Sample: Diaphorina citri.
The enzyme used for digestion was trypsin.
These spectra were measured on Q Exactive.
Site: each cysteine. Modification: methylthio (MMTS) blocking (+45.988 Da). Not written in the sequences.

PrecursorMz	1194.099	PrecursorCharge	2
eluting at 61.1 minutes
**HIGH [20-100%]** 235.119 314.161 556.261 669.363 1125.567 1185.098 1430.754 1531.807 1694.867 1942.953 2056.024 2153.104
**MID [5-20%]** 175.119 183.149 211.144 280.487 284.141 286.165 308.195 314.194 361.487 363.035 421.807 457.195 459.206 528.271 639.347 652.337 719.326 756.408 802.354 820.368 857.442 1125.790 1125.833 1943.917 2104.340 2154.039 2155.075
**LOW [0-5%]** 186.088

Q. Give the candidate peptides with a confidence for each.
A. HPPICVYTPSLYLTSPPTQAR
How sure: 99%

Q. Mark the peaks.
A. 1430.75 [y13], 235.12 [b2], 1125.57 [y20 2+], 1185.10 [p-H2O 2+], 314.16 [b3-H2O], 2153.10 [y19], 1531.81 [y14], 1694.87 [y15], 669.36 [y6], 1942.95 [y17], 2056.02 [y18], 556.26 [int(PPICV)], 457.20 [int(PPIC)], 308.20 [int(PPI)], 719.33 [int(PPICVY)], 652.34 [y6-NH3], 183.15 [int(PI-CO)], 857.44 [y8], 175.12 [y1], 756.41 [y7], 459.21 [int(PICV)], 211.14 [int(PI)]

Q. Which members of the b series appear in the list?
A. b2.

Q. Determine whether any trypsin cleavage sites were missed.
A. The peptide contains none.

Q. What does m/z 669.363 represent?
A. The signal at m/z 669.363 is annotated y6: the last 6 residues (PPTQAR), charge 1+.